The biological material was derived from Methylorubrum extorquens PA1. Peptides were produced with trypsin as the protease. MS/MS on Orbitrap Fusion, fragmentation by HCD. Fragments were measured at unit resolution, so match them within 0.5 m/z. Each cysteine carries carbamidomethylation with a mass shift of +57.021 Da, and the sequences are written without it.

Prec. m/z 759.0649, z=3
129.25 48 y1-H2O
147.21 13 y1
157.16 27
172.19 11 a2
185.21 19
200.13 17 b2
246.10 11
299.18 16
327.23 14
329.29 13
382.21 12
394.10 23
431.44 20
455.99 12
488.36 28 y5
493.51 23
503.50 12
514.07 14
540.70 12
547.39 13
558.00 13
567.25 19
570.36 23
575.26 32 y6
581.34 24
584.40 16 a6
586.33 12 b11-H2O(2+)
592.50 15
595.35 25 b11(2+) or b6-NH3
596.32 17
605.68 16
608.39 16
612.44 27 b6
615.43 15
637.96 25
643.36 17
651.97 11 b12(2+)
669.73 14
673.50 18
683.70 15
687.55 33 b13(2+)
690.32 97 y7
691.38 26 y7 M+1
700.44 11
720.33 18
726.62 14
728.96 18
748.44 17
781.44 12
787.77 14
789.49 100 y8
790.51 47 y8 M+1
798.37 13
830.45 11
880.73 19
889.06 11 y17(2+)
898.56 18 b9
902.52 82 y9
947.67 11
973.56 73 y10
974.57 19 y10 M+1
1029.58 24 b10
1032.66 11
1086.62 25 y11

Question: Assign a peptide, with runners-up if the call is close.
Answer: AKAVELGTQMCIAIVDSGGNLK (99%)

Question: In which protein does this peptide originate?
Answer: Formaldehyde-sensing protein EfgA (efgA, P0DX96), residues 17 to 38.